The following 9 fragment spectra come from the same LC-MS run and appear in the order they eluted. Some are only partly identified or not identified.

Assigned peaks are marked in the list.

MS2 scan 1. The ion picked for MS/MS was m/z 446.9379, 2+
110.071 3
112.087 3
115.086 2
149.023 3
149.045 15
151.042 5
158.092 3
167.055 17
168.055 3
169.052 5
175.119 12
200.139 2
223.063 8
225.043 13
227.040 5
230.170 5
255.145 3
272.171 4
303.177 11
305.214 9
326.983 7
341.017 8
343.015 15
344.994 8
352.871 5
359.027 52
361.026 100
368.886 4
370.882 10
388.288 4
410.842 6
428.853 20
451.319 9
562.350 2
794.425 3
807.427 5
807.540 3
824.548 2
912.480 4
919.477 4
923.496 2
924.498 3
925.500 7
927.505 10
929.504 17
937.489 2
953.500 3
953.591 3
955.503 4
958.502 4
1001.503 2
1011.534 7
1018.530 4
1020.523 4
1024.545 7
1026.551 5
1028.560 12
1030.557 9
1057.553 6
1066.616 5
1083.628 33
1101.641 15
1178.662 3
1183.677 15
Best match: no confident match

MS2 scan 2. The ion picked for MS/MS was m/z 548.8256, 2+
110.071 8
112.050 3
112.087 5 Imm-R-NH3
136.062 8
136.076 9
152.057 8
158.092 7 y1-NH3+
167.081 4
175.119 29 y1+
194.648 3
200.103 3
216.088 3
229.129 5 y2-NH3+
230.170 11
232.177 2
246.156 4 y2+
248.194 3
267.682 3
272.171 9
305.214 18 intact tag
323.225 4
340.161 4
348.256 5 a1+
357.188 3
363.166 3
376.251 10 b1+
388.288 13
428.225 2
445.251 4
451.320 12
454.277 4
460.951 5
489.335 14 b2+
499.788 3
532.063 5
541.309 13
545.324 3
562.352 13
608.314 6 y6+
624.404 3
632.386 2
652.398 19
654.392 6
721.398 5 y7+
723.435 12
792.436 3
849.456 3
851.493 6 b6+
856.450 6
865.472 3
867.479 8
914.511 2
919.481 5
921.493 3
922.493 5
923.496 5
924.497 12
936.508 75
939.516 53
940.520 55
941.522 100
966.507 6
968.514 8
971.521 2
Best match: [+304.2071]-ALSAFGAR (35%)

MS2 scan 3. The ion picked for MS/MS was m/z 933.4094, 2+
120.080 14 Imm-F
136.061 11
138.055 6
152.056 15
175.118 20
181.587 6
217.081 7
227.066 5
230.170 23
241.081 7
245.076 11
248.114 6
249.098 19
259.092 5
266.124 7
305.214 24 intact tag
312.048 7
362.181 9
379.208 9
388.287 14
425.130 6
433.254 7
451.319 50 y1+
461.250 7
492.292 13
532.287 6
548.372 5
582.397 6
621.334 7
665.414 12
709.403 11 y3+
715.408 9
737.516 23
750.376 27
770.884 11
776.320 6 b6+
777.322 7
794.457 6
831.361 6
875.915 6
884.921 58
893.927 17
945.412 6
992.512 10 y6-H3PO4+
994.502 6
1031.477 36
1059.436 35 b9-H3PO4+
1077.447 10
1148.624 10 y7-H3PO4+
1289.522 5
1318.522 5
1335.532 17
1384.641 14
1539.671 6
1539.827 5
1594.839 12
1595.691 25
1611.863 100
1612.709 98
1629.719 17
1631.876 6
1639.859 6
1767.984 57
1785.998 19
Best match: [+42.0106]-ADFEDRVS[+79.9663]DEEK[+304.2071] (70%)

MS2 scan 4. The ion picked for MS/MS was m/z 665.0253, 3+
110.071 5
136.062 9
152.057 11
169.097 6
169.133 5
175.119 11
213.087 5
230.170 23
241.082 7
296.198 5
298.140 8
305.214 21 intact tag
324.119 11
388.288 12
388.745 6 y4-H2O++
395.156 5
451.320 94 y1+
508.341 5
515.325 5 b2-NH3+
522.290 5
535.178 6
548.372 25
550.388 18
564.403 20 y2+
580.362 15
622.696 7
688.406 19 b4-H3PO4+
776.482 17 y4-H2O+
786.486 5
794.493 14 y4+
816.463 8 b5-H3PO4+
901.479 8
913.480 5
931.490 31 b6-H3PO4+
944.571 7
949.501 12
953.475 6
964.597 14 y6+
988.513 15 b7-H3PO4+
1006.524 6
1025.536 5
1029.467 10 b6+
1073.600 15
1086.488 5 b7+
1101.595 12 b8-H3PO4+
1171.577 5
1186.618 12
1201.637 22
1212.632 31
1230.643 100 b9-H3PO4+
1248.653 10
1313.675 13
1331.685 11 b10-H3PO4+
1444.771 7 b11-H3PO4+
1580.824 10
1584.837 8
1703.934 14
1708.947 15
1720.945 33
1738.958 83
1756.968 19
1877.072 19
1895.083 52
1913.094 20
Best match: [+304.2071]-RASS[+79.9663]QDGLETLK[+304.2071] (70%); or [+304.2071]-RAS[+79.9663]SQDGLETLK[+304.2071] (25%)
From protein: Nuclear protein MDM1 (Mdm1, Q9D067)
Protein positions: 553-564

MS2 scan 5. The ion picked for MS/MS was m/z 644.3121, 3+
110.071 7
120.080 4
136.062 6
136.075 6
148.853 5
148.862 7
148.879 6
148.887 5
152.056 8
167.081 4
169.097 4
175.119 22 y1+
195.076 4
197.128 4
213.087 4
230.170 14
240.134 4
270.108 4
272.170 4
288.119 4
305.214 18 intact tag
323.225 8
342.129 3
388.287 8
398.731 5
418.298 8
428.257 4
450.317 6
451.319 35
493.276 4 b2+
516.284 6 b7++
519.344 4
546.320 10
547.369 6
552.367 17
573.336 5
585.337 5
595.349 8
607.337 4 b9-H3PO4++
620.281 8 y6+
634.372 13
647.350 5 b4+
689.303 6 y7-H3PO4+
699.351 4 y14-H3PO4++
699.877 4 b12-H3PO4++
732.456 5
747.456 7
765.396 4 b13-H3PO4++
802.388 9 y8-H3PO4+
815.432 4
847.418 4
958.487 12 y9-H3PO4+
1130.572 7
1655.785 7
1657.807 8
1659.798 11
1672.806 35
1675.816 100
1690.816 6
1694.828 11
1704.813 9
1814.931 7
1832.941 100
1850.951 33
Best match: [+304.2071]-MGPGIDRIS[+79.9663]GAGMER (90%)
Matched intensity: 15%
From protein: Heterogeneous nuclear ribonucleoprotein M (Hnrnpm, Q9D0E1)
Protein positions: 403-417
Order not fixed by the main ion series: M1-G2, P3-G4, I5-R7, I8-S9, G10-E14

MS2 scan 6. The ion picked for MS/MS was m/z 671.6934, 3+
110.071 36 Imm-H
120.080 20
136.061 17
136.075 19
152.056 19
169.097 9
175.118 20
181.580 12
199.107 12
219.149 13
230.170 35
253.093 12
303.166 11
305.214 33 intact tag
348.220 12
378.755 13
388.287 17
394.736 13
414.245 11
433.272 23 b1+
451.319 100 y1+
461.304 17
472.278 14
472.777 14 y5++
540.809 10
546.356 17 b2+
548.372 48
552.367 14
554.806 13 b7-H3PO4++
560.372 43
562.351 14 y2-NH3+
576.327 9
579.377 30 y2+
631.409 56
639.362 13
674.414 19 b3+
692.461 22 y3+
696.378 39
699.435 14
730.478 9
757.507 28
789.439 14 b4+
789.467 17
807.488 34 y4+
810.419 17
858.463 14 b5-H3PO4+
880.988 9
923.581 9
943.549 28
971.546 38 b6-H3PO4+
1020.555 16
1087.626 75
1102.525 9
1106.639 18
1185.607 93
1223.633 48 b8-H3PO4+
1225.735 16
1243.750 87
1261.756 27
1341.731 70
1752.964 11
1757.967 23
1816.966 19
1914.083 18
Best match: [+304.2071]-QLQDS[+79.9663]LHDLQK[+304.2071] (99%)
Matched intensity: 29%
From protein: Ankycorbin (Rai14, Q9EP71)
Protein positions: 434-444
Order not fixed by the main ion series: S5-L6

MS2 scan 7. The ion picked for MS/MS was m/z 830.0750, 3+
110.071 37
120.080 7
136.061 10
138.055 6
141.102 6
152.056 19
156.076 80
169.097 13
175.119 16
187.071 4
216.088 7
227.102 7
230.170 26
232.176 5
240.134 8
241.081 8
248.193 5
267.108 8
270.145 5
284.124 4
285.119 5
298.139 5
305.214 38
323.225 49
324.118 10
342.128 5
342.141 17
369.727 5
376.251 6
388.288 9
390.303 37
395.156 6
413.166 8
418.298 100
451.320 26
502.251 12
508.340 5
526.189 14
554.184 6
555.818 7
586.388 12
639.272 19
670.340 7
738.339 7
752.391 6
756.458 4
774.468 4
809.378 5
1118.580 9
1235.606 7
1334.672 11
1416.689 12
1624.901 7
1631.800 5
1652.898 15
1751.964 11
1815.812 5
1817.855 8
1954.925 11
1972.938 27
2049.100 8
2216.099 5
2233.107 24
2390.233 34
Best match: unidentified

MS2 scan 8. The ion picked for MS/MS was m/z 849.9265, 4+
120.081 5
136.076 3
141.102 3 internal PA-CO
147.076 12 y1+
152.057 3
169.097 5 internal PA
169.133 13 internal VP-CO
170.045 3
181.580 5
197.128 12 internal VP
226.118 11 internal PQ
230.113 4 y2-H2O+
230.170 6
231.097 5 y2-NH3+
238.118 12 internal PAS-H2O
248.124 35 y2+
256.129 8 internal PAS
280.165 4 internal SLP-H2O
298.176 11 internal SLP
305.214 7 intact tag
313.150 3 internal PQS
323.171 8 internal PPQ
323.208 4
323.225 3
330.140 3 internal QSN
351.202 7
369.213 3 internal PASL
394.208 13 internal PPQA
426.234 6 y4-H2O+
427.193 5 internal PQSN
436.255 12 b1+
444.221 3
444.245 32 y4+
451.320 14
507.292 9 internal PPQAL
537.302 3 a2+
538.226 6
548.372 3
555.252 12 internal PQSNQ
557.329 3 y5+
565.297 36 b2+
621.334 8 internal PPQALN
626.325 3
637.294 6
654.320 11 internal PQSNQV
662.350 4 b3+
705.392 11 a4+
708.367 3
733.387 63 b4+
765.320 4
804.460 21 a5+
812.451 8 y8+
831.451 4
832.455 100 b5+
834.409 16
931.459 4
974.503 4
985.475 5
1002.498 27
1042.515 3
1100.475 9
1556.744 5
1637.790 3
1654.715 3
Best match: [+304.2071]-MEPAVPPQALNSGS[+79.9663]PAPQSNQVPASLPVTQ (60%); or [+304.2071]-MEPAVPPQALNSGSPAPQS[+79.9663]NQVPASLPVTQ (20%); or [+304.2071]-MEPAVPPQALNS[+79.9663]GSPAPQSNQVPASLPVTQ (10%)
From protein: Mediator of RNA polymerase II transcription subunit 23 (Med23, Q80YQ2)
Protein positions: 1338-1367

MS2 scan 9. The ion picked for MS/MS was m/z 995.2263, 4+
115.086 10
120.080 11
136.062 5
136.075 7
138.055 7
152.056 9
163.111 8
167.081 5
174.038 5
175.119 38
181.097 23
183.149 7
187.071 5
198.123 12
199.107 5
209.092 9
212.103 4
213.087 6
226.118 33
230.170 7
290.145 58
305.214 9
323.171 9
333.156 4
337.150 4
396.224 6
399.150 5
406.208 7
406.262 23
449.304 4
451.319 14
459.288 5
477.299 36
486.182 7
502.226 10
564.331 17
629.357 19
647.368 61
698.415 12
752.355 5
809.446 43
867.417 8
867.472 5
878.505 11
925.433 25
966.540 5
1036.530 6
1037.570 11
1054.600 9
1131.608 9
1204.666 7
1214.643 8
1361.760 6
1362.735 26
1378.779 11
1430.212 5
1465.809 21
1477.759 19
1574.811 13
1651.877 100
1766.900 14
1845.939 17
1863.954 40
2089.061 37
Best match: no reliable match

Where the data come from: In terms of species, the sample is from Mus musculus. Proteins were cut into peptides with trypsin. Measured on Orbitrap Fusion Lumos.